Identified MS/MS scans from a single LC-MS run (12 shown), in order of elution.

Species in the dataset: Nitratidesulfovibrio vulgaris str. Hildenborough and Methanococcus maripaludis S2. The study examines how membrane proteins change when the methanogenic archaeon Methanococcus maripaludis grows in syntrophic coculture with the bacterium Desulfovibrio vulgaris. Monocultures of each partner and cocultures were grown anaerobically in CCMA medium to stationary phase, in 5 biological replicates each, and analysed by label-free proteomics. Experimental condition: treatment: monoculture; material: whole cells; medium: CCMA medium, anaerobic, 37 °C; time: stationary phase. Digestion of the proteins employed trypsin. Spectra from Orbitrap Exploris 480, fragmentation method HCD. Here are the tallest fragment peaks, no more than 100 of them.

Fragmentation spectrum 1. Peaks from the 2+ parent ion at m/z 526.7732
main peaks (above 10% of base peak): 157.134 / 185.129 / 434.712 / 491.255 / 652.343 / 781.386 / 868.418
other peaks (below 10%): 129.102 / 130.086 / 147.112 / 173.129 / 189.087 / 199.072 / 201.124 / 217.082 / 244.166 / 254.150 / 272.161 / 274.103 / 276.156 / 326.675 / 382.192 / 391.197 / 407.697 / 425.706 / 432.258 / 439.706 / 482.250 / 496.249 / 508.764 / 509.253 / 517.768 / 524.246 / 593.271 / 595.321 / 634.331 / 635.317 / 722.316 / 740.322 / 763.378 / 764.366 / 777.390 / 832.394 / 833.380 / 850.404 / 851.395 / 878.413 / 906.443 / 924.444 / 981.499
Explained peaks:
- y1-H2O, 129.10
- y1-NH3, 130.09
- y1, 147.11
- a2, 157.13
- int LS-CO, 173.13
- b2, 185.13
- int SE-CO, 189.09
- int SE-H2O, 199.07
- int LS, 201.12
- int SE, 217.08
- a3, 244.17
- b3-H2O, 254.15
- b3, 272.16
- int SEG, 274.10
- y2, 276.16
- y5 2+, 326.68
- y6-H2O 2+, 382.19
- y6 2+, 391.20
- y7-H2O 2+, 425.71
- y3, 432.26
- y7 2+, 434.71
- y8-H2O 2+, 482.25
- y8 2+, 491.26
- prec-H2O 2+, 517.77
- y4, 595.32
- y5-H2O, 634.33
- y5-NH3, 635.32
- y5, 652.34
- y6-H2O, 763.38
- y6-NH3, 764.37
- b7, 777.39
- y6, 781.39
- y7-H2O, 850.40
- y7-NH3, 851.40
- y7, 868.42
- y8, 981.50
Best match: ALSEGYREK
Probability: 0.99
Source protein: 4Fe-4S ferredoxin-type domain-containing protein (MMP0808, Q6LZ21); Precursor neutral mass: 1051.532 Da

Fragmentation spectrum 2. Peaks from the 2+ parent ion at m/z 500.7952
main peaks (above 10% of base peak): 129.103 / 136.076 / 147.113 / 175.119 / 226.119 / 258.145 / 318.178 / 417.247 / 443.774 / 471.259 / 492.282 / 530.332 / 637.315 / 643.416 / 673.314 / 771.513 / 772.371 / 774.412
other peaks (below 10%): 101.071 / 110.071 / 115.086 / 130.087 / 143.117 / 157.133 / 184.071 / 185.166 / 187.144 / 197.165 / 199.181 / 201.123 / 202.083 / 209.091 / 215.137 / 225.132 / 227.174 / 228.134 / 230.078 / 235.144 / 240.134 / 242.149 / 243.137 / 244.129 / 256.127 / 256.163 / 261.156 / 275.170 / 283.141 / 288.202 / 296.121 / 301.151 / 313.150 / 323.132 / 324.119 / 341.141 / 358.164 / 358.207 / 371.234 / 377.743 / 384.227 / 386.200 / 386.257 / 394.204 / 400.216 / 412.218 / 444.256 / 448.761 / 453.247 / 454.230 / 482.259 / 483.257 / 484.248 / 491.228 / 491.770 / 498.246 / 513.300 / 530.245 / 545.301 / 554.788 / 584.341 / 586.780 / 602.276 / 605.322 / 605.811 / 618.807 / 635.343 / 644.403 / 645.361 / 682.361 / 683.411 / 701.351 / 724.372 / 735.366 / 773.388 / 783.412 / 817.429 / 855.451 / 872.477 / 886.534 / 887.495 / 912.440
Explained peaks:
- y1-H2O, 129.10
- y1-NH3, 130.09
- y1, 147.11
- a2, 202.08
- b2, 230.08
- y2-NH3, 244.13
- y2, 261.16
- y3-NH3, 301.15
- y3, 318.18
- y7-NH3 2+, 377.74
- int IVGN, 384.23
- y7 2+, 386.26
- y4-NH3, 400.22
- y4, 417.25
- y8 2+, 443.77
- b4-H2O, 453.25
- b4-NH3, 454.23
- b4, 471.26
- prec-NH3 2+, 492.28
- y5-NH3, 513.30
- y5, 530.33
- b5, 584.34
- y6, 643.42
- b6, 683.41
- y7, 771.51
- y8, 886.53
Best match: NDKIIVGNK
Probability: 0.99
Source protein: tRNA(Ile)-lysidine/2-thiocytidine synthase N-terminal domain-containing protein (MMP1353, Q6LXJ7); Precursor neutral mass: 999.576 Da

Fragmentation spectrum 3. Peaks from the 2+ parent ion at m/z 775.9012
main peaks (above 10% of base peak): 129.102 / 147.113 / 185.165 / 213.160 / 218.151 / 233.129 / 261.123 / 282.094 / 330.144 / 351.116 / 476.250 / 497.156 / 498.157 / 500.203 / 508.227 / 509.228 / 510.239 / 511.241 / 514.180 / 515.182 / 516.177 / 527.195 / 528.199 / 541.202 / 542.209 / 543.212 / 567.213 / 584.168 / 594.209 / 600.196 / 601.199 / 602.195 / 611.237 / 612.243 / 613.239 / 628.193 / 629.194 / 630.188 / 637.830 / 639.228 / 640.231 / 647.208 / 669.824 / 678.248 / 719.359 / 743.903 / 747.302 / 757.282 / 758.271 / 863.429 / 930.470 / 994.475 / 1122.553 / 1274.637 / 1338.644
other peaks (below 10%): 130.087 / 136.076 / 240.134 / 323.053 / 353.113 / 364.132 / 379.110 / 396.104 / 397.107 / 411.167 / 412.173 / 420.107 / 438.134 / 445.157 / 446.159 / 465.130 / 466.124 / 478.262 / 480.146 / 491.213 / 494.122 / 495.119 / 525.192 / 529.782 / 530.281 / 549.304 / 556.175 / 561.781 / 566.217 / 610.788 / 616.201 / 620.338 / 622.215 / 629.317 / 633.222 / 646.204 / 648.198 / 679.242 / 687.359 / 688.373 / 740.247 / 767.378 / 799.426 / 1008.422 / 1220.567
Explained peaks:
- y1-H2O, 129.10
- y1-NH3, 130.09
- y1, 147.11
- a2, 185.17
- b2, 213.16
- y2, 218.15
- y4, 478.26
- y5, 549.30
- y10 2+, 561.78
- b11 2+, 610.79
- y6, 620.34
- y12-CH4SO 2+, 637.83
- y12 2+, 669.82
- y13-CH4SO 2+, 687.36
- b6, 688.37
- y13 2+, 719.36
- prec-CH4SO 2+, 743.90
- prec-NH3 2+, 767.38
- y8, 863.43
- y9-CH4SO, 930.47
- y9, 994.48
- y10, 1122.55
- b11, 1220.57
- y12-CH4SO, 1274.64
- y12, 1338.64
Best match: IVSEKMNEAAM[Oxidation]IAK
Probability: 0.90
Source protein: Tetrahydromethanopterin S-methyltransferase subunit A (mtrA, Q6LWZ0); Precursor neutral mass: 1549.788 Da

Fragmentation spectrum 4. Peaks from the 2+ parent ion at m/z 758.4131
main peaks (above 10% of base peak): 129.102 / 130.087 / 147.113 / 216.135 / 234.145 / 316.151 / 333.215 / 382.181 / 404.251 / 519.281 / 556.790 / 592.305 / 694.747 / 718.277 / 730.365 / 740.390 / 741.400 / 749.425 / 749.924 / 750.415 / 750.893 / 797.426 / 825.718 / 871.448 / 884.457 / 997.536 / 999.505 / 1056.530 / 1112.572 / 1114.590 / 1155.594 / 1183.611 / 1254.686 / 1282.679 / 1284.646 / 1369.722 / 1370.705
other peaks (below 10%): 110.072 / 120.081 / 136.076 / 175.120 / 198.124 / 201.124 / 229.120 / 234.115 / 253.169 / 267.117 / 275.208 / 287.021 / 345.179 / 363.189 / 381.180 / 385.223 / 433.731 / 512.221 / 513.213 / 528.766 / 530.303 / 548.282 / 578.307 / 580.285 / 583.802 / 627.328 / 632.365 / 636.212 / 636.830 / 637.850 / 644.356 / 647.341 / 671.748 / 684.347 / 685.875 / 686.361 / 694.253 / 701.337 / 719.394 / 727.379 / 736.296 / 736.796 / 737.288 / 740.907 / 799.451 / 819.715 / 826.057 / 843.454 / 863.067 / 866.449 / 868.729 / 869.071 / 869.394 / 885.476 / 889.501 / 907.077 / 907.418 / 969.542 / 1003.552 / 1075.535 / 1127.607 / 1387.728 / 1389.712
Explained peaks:
- y1-H2O, 129.10
- y1-NH3, 130.09
- y1, 147.11
- int LS, 201.12
- y2-H2O, 216.14
- int LD, 229.12
- y2, 234.15
- b2-NH3, 253.17
- int SLD, 316.15
- y3, 333.22
- y4, 404.25
- b8-H2O 2+, 433.73
- y5, 519.28
- b10-NH3 2+, 548.28
- b10 2+, 556.79
- b11-NH3 2+, 583.80
- b11 2+, 592.31
- b5, 627.33
- y6, 632.37
- b6, 684.35
- y7, 719.39
- b7, 797.43
- b8-H2O, 866.45
- b8, 884.46
- y9, 889.50
- b9, 997.54
- y10, 1003.55
- b10, 1112.57
- y11-H2O, 1114.59
- b11, 1183.61
- a12, 1254.69
- b12, 1282.68
- b13, 1369.72
Best match: IRNENGLSLDAVSK
Probability: 0.99
Source protein: HTH cro/C1-type domain-containing protein (MMP0209, Q6M0R0); Precursor neutral mass: 1514.812 Da

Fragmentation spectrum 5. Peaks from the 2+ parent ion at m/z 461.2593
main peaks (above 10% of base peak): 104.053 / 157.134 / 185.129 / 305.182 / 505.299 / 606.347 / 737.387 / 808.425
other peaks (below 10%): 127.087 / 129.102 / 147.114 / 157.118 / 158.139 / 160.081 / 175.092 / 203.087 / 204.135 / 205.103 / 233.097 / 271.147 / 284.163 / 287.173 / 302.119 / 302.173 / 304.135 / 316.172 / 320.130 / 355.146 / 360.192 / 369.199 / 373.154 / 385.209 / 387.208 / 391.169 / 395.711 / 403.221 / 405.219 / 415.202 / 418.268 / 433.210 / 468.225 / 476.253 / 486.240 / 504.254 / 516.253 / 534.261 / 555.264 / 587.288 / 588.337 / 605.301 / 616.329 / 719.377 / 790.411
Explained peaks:
- imm(M), 104.05
- y1-H2O, 129.10
- y1, 147.11
- a2, 157.13
- a2 isotope, 158.14
- int AM-CO, 175.09
- b2, 185.13
- int AM, 203.09
- y2, 204.14
- int MT-CO, 205.10
- int MT, 233.10
- int TSI-H2O, 284.16
- y3-H2O, 287.17
- int MTS-H2O, 302.12
- int TSI, 302.17
- int AMT, 304.14
- y3, 305.18
- b3, 316.17
- int MTS, 320.13
- y7-H2O 2+, 360.19
- y7 2+, 369.20
- y8-H2O 2+, 395.71
- int TSIT, 403.22
- y4, 418.27
- int MTSI, 433.21
- a5, 476.25
- b5-H2O, 486.24
- b5, 504.25
- y5, 505.30
- y6-H2O, 588.34
- y6, 606.35
- y7-H2O, 719.38
- y7, 737.39
- y8-H2O, 790.41
- y8, 808.43
Best match: IAMTSITGK
Probability: 0.99
Precursor neutral mass: 920.504 Da

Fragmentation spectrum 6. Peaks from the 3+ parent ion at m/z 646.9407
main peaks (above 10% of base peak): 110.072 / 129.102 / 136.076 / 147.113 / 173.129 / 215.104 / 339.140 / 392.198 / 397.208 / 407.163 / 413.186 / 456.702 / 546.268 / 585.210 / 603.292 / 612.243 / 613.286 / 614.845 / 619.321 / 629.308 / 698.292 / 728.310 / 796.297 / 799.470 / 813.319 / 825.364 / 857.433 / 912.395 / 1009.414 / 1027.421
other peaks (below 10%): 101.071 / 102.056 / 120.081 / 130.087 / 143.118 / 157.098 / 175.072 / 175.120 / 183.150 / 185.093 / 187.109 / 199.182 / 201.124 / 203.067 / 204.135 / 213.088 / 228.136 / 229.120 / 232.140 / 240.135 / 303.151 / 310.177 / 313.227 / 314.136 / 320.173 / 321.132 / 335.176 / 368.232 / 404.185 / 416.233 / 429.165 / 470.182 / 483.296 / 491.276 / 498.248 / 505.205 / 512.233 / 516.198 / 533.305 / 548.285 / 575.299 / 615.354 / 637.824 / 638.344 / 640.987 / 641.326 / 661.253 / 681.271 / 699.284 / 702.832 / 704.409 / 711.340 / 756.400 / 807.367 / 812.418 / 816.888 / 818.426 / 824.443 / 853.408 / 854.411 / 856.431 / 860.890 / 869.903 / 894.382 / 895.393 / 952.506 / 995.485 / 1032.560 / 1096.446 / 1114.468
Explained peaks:
- imm(H), 110.07
- y1-H2O, 129.10
- y1-NH3, 130.09
- imm(Y), 136.08
- y1, 147.11
- int SP-CO, 157.10
- int DS-CO, 175.07
- int SP, 185.09
- int DV-CO, 187.11
- int DL-CO, 201.12
- int DS, 203.07
- int PD, 213.09
- int DV, 215.10
- int DL, 229.12
- y2, 310.18
- int PDT, 314.14
- b3-H2O, 321.13
- b3, 339.14
- y3, 397.21
- y7-H2O 2+, 404.19
- b7 2+, 407.16
- y7 2+, 413.19
- int PDTD, 429.17
- b8 2+, 456.70
- b4, 470.18
- b9-H2O 2+, 505.21
- y4, 512.23
- int PDTDS, 516.20
- b5, 585.21
- y5, 613.29
- b6-NH3, 681.27
- b6, 698.29
- y6, 728.31
- b7-NH3, 796.30
- b7, 813.32
- y7, 825.36
- b8-H2O, 894.38
- b8-H2O isotope, 895.39
- b8, 912.40
- b9-H2O, 1009.41
- b9, 1027.42
- b10-H2O, 1096.45
Best match: NSHMDLDVDSPDTDSYK
Probability: 0.99
Source protein: ATP/GTP-binding site motif A (P-loop):Molybdopterin-guanine dinucleotide biosynthesis protein (mobB, Q6LXB1); Precursor neutral mass: 1937.800 Da

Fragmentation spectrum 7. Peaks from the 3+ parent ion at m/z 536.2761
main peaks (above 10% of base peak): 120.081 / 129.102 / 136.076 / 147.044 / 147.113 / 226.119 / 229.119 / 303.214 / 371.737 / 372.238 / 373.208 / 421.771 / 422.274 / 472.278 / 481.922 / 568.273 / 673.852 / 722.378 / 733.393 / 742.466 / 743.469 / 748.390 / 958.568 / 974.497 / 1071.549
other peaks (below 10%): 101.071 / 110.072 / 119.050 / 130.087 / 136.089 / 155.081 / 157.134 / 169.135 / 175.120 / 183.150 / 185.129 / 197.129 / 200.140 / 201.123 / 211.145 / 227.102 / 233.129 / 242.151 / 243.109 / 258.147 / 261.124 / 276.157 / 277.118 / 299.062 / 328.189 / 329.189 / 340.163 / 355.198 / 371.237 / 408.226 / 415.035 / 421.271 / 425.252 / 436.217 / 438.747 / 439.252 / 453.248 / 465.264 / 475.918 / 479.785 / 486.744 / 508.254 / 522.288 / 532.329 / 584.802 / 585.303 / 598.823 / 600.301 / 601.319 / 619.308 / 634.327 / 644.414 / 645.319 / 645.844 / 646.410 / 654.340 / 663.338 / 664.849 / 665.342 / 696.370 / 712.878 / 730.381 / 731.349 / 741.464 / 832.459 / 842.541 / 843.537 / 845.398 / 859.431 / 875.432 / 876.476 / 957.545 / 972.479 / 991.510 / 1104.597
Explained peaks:
- imm(Q), 101.07
- imm(F), 120.08
- y1-H2O, 129.10
- y1-NH3, 130.09
- imm(Y), 136.08
- y1, 147.11
- a2, 233.13
- b2-H2O, 243.11
- y2-H2O, 258.15
- b2, 261.12
- y2, 276.16
- int PGGQ, 340.16
- y3-H2O, 355.20
- y3, 373.21
- y7 2+, 438.75
- int PGGQL, 453.25
- y4, 472.28
- y13 3+, 481.92
- b10 2+, 568.27
- y5, 601.32
- y12-H2O 2+, 664.85
- y12-NH3 2+, 665.34
- y12 2+, 673.85
- y13 2+, 722.38
- y6-H2O, 730.38
- y6, 748.39
- b8, 859.43
- y7, 876.48
- y8-NH3, 974.50
- y8, 991.51
- y9, 1104.60
Best match: YPGGQLDKFEVPEK
Probability: 0.99
Source protein: DNA-directed RNA polymerase subunit beta (rpoB1, Q6LXI9); Precursor neutral mass: 1605.806 Da

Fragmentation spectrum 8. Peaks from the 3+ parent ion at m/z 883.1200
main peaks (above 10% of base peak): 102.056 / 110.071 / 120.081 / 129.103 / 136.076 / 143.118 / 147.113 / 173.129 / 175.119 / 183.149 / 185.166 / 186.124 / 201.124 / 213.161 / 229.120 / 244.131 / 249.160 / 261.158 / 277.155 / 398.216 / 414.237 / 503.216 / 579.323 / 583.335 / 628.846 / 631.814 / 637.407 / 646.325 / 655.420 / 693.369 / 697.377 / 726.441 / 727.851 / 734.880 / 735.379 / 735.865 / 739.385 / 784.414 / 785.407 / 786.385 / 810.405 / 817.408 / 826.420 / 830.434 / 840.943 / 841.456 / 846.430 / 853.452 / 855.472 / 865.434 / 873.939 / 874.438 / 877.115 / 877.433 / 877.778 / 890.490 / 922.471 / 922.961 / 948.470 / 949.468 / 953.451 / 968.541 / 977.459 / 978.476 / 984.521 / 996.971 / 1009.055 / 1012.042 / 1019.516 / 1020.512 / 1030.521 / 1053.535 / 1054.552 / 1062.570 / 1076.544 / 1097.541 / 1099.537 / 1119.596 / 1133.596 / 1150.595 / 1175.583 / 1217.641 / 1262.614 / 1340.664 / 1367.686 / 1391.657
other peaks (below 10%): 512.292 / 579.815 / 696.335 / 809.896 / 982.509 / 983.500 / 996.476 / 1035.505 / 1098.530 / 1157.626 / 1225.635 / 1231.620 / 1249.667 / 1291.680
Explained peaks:
- imm(E), 102.06
- imm(F), 120.08
- imm(Y), 136.08
- y1, 175.12
- b2, 186.12
- b4, 414.24
- int PFEE, 503.22
- b10 2+, 579.32
- b11 2+, 628.85
- y9 2+, 631.81
- b6-H2O, 637.41
- b6, 655.42
- b12 2+, 693.37
- y10 2+, 696.34
- y5, 726.44
- y6, 855.47
- prec-H2O 3+, 877.12
- prec-NH3 3+, 877.43
- y7, 984.52
- y15 2+, 996.97
- y8, 1099.54
- b10, 1157.63
- y19 2+, 1231.62
- y9, 1262.61
- y10, 1391.66
Best match: GKLDKLPFEEVEYDEEFYLKR
Probability: 0.99
Source protein: non-specific serine/threonine protein kinase (MMP0004, Q6M1B2); Precursor neutral mass: 2646.338 Da

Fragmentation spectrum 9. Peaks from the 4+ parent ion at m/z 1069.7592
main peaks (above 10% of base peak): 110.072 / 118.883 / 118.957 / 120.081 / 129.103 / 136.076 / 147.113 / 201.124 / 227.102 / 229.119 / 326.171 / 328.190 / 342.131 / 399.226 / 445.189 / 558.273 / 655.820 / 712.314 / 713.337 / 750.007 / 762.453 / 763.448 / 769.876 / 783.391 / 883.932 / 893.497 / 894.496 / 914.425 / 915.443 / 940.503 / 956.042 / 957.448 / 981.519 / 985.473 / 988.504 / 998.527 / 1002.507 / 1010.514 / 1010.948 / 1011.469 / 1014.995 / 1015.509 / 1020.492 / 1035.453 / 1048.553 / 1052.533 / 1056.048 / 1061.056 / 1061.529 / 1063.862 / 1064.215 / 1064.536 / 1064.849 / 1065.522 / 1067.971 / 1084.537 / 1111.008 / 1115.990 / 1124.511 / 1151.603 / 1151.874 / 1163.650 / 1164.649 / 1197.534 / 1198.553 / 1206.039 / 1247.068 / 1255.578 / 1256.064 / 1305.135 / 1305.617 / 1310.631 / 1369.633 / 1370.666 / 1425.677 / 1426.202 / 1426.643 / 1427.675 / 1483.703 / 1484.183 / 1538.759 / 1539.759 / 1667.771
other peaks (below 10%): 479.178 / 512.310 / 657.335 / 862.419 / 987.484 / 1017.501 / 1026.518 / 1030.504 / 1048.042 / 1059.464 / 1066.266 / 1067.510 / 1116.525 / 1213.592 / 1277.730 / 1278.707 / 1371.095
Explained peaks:
- imm(H), 110.07
- imm(F), 120.08
- y1-H2O, 129.10
- imm(Y), 136.08
- y1, 147.11
- int VE-CO, 201.12
- int EP, 227.10
- int VE, 229.12
- int IDP, 326.17
- int VVE, 328.19
- int DPE, 342.13
- b4, 479.18
- y11 2+, 655.82
- b19 3+, 712.31
- y12 2+, 713.34
- b20 3+, 750.01
- y13 2+, 769.88
- y6, 783.39
- y15 2+, 883.93
- y7, 914.43
- y8, 985.47
- b18 2+, 1010.95
- y17 2+, 1015.00
- b19-NH3 2+, 1059.46
- y9-NH3, 1067.51
- b19 2+, 1067.97
- y9, 1084.54
- b20-NH3 2+, 1115.99
- b20 2+, 1124.51
- b21-NH3 2+, 1197.53
- b21 2+, 1206.04
- y10, 1213.59
- b22-NH3 2+, 1247.07
- b22 2+, 1255.58
- y11, 1310.63
- b24 2+, 1369.63
- y12, 1425.68
- b26 2+, 1483.70
- y13, 1538.76
- y13 isotope, 1539.76
- y14, 1667.77
Best match: DSFEQSFGHEPTKVNGMENLYVVEIDPEVAMSEYKEK
Probability: 0.90
Source protein: Putative arsenical pump-driving ATPase (arsA, Q6M0V5); Precursor neutral mass: 4275.008 Da

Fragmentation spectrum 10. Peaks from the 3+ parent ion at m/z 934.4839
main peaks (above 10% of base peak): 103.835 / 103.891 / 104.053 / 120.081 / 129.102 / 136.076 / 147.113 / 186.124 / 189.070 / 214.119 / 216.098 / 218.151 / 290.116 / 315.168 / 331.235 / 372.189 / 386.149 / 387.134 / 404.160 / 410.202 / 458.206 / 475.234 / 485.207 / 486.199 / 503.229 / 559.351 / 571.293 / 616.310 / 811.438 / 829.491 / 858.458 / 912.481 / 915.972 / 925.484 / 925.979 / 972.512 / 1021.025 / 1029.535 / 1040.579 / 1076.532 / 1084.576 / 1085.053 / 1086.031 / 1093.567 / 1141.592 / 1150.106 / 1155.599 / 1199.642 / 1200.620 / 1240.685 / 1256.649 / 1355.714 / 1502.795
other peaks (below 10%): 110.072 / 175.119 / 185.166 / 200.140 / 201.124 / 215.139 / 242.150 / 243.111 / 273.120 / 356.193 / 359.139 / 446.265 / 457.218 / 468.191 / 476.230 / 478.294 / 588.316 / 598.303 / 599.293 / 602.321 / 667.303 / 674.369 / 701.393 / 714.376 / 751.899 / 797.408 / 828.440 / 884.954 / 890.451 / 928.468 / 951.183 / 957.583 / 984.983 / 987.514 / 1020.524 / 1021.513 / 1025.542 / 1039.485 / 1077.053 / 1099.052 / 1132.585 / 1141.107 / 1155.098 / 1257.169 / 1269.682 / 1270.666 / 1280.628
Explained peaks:
- imm(M), 104.05
- imm(H), 110.07
- imm(F), 120.08
- y1-H2O, 129.10
- y1, 147.11
- int NV-CO, 186.12
- b2, 189.07
- y2-H2O, 200.14
- y2-NH3, 201.12
- int NV, 214.12
- int TN, 216.10
- y2, 218.15
- int IQ, 242.15
- int QN, 243.11
- int GTN, 273.12
- b3, 290.12
- int TNV, 315.17
- y3, 331.24
- int IQN, 356.19
- int GTNV, 372.19
- b4-H2O, 386.15
- b4-NH3, 387.13
- b4, 404.16
- y4, 446.27
- a5, 475.23
- b5-NH3, 486.20
- b5, 503.23
- y5, 559.35
- a6, 588.32
- b6-H2O, 598.30
- b6-NH3, 599.29
- b6, 616.31
- y6, 674.37
- y13 2+, 751.90
- y7, 811.44
- y15 2+, 858.46
- y8, 912.48
- y16 2+, 915.97
- prec-H2O 3+, 928.47
- y17 2+, 972.51
- y18-H2O 2+, 1020.52
- y18-NH3 2+, 1021.03
- y18 2+, 1029.54
- y9, 1040.58
- y19-NH3 2+, 1085.05
- y19 2+, 1093.57
- y20-H2O 2+, 1141.11
- y20-NH3 2+, 1141.59
- y20 2+, 1150.11
- y21 2+, 1199.64
- y11, 1240.69
- y22 2+, 1256.65
- y12, 1355.71
- y13, 1502.80
Best match: MGTNVIQNIDNVFDSLKTHDLDIAK
Probability: 0.99
Source protein: Phosphate transport system regulatory protein-related (MMP1199, Q6LXZ4); Precursor neutral mass: 2800.430 Da

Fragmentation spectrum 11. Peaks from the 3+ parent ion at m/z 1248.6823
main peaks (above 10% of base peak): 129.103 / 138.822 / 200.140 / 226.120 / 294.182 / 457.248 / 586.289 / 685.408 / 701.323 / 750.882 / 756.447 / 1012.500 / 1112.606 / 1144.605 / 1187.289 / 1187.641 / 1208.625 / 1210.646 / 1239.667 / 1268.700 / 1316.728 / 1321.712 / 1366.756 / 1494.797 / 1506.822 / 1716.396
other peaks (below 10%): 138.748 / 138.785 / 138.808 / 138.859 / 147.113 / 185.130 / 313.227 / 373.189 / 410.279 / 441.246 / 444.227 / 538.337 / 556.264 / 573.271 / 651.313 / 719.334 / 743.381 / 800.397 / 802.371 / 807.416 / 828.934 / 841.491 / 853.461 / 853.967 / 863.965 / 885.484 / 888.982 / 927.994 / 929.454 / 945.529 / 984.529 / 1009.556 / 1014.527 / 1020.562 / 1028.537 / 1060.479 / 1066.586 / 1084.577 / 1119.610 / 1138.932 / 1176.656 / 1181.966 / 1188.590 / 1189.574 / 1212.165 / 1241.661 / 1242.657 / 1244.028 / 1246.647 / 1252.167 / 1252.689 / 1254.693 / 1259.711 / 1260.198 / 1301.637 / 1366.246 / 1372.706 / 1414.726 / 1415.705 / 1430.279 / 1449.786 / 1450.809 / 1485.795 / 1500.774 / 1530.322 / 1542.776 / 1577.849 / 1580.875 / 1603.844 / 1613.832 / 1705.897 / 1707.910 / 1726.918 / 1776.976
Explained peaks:
- y1-H2O, 129.10
- y1, 147.11
- b2, 185.13
- int AK, 200.14
- int PQ, 226.12
- y2, 294.18
- b3, 313.23
- int PQF, 373.19
- b4, 410.28
- int QLAQ, 441.25
- int PQFA, 444.23
- y3, 457.25
- b5, 538.34
- int PLTDE, 556.26
- int PQFAE, 573.27
- y4, 586.29
- b6, 685.41
- y5, 701.32
- b13 2+, 750.88
- b7, 756.45
- y6, 802.37
- b14 2+, 807.42
- y15 2+, 853.46
- y15 2+ isotope, 853.97
- b15 2+, 863.97
- b8, 885.48
- y16 2+, 888.98
- b16 2+, 927.99
- y17 2+, 945.53
- b17 2+, 984.53
- y18 2+, 1009.56
- y8, 1012.50
- b10, 1112.61
- b20 2+, 1119.61
- y30 3+, 1144.61
- y10, 1208.63
- b22 2+, 1212.17
- b11, 1241.66
- prec-H2O 3+, 1242.66
- y22 2+, 1252.17
- b23-H2O 2+, 1259.71
- b23-NH3 2+, 1260.20
- b23 2+, 1268.70
- y23 2+, 1316.73
- y11, 1321.71
- y24 2+, 1366.25
- b25 2+, 1366.76
- b12, 1372.71
- y25 2+, 1430.28
- y12, 1449.79
- y26-H2O 2+, 1485.80
- y26 2+, 1494.80
- b13, 1500.77
- y13, 1506.82
- y27 2+, 1530.32
- y14, 1577.85
- y28 2+, 1603.84
- b14, 1613.83
- y15, 1705.90
- y30-NH3 2+, 1707.91
- y30 2+, 1716.40
- b15, 1726.92
- y16, 1776.98
Best match: LAKPQFAEQVEMQLIQLAQAGKLPVPLTDEYFK
Probability: 0.99
Source protein: DNA-binding protein MMP0157 (MMP0157, Q6M0W1); Precursor neutral mass: 3743.025 Da

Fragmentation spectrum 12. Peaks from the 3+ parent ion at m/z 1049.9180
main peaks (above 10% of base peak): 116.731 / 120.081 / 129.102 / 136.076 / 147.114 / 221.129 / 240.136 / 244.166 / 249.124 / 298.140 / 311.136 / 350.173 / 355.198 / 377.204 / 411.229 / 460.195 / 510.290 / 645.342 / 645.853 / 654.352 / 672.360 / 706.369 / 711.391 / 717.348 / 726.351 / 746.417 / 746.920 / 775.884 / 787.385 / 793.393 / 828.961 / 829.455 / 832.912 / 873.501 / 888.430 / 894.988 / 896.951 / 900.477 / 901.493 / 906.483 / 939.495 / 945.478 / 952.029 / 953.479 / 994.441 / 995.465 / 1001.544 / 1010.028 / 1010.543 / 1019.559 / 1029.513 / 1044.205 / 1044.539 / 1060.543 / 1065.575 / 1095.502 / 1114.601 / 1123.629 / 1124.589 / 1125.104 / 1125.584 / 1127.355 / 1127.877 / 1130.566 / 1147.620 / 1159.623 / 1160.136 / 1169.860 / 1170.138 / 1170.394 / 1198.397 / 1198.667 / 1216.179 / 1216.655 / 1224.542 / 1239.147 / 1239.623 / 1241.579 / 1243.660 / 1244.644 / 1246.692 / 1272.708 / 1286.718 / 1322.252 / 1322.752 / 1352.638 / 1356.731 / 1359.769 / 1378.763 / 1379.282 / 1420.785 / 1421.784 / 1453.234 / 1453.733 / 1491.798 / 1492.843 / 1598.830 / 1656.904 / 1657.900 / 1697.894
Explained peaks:
- y1-H2O, 129.10
- imm(Y), 136.08
- y1, 147.11
- y3, 377.20
- y9 2+, 510.29
- b12-H2O 2+, 645.34
- b12 2+, 654.35
- y6, 706.37
- b14 2+, 746.42
- b14 2+ isotope, 746.92
- y7, 793.39
- y15 2+, 828.96
- y15 2+ isotope, 829.46
- b17 2+, 894.99
- y8, 906.48
- y9-H2O, 1001.54
- y9, 1019.56
- y10, 1147.62
- y11, 1246.69
- y12, 1359.77
- b13, 1420.79
- b13 isotope, 1421.78
- b14, 1491.80
- y15, 1656.90
- y15 isotope, 1657.90
Best match: EGLGKKPYLYSAIAPAELVQLISESITEK
Probability: 0.90
Source protein: Conserved hypothetical archaeal protein (MMP0629, Q6LZJ8); Precursor neutral mass: 3146.732 Da
Apparently also in the isolation window: RGMDFGSSGVTEKVVNQLLTELDGLEEPK/3 at m/z 1050.19, with y2 244.17, b4 460.20, y6 672.36, y7 787.39, b10 994.44, y9 1029.51, y10 1130.57, y12 1356.73, y14 1598.83, y15 1697.89